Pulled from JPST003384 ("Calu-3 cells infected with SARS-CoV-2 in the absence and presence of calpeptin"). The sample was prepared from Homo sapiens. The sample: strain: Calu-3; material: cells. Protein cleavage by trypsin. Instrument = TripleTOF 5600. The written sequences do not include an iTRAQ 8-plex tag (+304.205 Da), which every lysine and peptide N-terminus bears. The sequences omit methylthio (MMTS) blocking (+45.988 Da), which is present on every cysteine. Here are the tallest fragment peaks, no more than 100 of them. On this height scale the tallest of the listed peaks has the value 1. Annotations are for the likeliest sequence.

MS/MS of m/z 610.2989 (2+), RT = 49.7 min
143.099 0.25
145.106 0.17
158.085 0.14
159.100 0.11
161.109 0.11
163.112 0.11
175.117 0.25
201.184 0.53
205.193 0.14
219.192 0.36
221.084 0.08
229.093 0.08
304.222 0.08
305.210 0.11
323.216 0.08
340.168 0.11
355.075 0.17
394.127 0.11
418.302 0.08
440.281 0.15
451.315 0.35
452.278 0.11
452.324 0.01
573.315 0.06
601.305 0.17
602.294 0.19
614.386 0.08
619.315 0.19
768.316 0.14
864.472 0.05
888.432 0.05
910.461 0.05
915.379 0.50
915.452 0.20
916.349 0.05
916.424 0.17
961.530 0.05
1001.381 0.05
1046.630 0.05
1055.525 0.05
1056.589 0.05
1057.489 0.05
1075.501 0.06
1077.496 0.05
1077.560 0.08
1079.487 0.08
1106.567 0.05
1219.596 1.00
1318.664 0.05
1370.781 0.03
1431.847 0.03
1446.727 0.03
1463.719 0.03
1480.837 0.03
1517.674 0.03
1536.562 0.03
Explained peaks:
175.117: y1
619.315: y5
768.316: y6
452.278: b1
916.424: b5
602.294: y5-17
888.432: a5
601.305: precursor-18^2
305.210: whole tag
Suggested sequence: FCPFAER (prob. 90%)
Modifications: only the fixed ones | Formula: C48[13C]7H82N13[15N]O13S2 | Monoisotopic mass: 1218.5832 Da | Precursor mass error: +0.0 ppm | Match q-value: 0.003 | Protein match: Glutathione S-transferase omega-1 (GSTO1, P78417) | Precursor neutral mass: 1218.583 Da | Order not fixed by the main ion series: P3-A5